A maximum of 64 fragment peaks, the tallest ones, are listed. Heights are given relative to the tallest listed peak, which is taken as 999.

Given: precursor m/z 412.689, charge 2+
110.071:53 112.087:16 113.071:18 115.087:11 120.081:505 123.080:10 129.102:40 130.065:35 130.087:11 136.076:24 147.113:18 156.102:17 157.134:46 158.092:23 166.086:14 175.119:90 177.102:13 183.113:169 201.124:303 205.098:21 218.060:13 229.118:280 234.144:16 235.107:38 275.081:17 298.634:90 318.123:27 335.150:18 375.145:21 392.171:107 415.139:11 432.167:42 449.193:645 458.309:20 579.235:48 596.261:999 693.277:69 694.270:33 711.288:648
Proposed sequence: LDFGGC[+57.0215]R (confidence 99%)
Mods: carbamidomethylation on C6
Molecular formula: C34H53N11O11S
Calculated mass: 823.3647 Da
Bonds covered: 6 of 6
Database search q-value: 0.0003
Peak assignments: 112.087 immonium R-NH3 | 120.081 immonium F | 158.092 y1-NH3 | 175.119 y1 | 177.102 internal FG-CO | 201.124 a2 | 205.098 internal FG | 218.060 internal GC[+57.0215] | 229.118 b2 | 275.081 internal GGC[+57.0215] | 298.634 y5++ | 318.123 y2-NH3 | 335.150 y2 | 375.145 y3-NH3 | 392.171 y3 | 432.167 y4-NH3 | 449.193 y4 | 579.235 y5-NH3 | 596.261 y5 | 693.277 y6-H2O | 711.288 y6

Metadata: Proteins were subjected to digestion with trypsin. The mass spectrometer used was Orbitrap Exploris 480, with HCD as the fragmentation method.